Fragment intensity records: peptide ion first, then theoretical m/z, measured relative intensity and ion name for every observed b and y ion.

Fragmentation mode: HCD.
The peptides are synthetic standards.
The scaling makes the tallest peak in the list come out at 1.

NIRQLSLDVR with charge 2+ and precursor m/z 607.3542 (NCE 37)
[
175.119 0.180 [y1]
228.134 0.030 [b2]
274.187 1.000 [y2]
384.235 0.050 [b3]
512.294 0.020 [b4]
589.330 0.030 [y5]
625.378 0.020 [b5]
702.414 0.030 [y6]
712.410 0.030 [b6]
825.494 0.030 [b7]
830.473 0.050 [y7]
940.521 0.620 [b8]
1039.589 0.010 [b9]
]

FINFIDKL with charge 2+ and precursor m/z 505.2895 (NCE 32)
[
132.102 0.090 [y1]
260.197 0.380 [y2]
261.160 0.400 [b2]
375.213 0.600 [y6 2+]
488.308 0.310 [y4]
522.271 0.050 [b4]
635.376 0.270 [y5]
749.419 1.000 [y6]
862.503 0.190 [y7]
]

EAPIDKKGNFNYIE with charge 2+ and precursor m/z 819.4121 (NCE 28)
[
148.060 0.040 [y1]
201.087 0.130 [b2]
261.145 0.150 [y2]
298.140 0.080 [b3]
411.224 0.020 [b4]
424.208 0.050 [y3]
526.251 0.030 [b5]
538.251 0.030 [y4]
556.790 0.030 [y9 2+]
607.812 0.040 [b11 2+]
614.304 0.030 [y10 2+]
689.344 0.140 [b12 2+]
719.372 1.000 [y12 2+]
745.886 0.170 [b13 2+]
754.891 0.160 [y13 2+]
782.441 0.030 [b7]
839.462 0.010 [b8]
953.505 0.020 [b9]
984.479 0.060 [y8]
1100.573 0.030 [b10]
1112.573 0.110 [y9]
1214.616 0.050 [b11]
1227.600 0.120 [y10]
1340.684 0.030 [y11]
1377.680 0.040 [b12]
1437.737 0.080 [y12]
]

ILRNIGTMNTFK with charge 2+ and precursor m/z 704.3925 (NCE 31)
[
147.113 1.000 [y1]
227.175 0.100 [b2]
294.181 0.900 [y2]
383.277 0.170 [b3]
384.740 0.030 [b7 2+]
395.229 0.360 [y3]
450.260 0.070 [b8 2+]
507.282 0.250 [b9 2+]
509.272 0.230 [y4]
557.805 0.460 [b10 2+]
591.308 0.080 [y10 2+]
610.404 0.270 [b5]
631.340 0.030 [b11 2+]
640.312 0.110 [y5]
647.850 0.130 [y11 2+]
741.360 0.060 [y6]
768.473 0.430 [b7]
798.381 0.300 [y7]
899.513 0.540 [b8]
911.466 0.090 [y8]
1013.556 0.600 [b9]
1025.508 0.140 [y9]
1114.604 0.630 [b10]
1181.609 0.040 [y10]
1261.672 0.430 [b11]
]

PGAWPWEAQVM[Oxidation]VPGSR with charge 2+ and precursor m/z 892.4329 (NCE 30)
[
155.081 0.240 [b2]
175.119 0.100 [y1]
226.119 1.000 [b3]
412.198 0.400 [b4]
416.225 0.460 [y4]
509.251 0.090 [b5]
515.294 0.080 [y5]
662.329 0.110 [y6]
686.838 0.210 [y12 2+]
695.330 0.030 [b6]
761.397 0.110 [y7]
779.877 0.140 [y13 2+]
824.373 0.030 [b7]
889.456 0.110 [y8]
960.493 0.240 [y9]
1089.536 0.180 [y10]
1275.615 0.170 [y11]
1372.668 0.890 [y12]
]

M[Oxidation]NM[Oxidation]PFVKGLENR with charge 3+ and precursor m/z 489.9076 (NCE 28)
[
175.119 0.040 [y1]
262.086 0.130 [b2]
289.162 0.090 [y2]
294.659 0.020 [y5 2+]
358.706 0.220 [y6 2+]
408.240 0.060 [y7 2+]
409.121 0.120 [b3]
418.204 0.120 [y3]
481.775 0.100 [y8 2+]
530.301 1.000 [y9 2+]
531.289 0.150 [y4]
588.310 0.520 [y5]
603.819 0.340 [y10 2+]
653.242 0.050 [b5]
660.840 0.210 [y11 2+]
716.405 0.150 [y6]
752.311 0.040 [b6]
815.473 0.060 [y7]
962.542 0.010 [y8]
1059.595 0.030 [y9]
]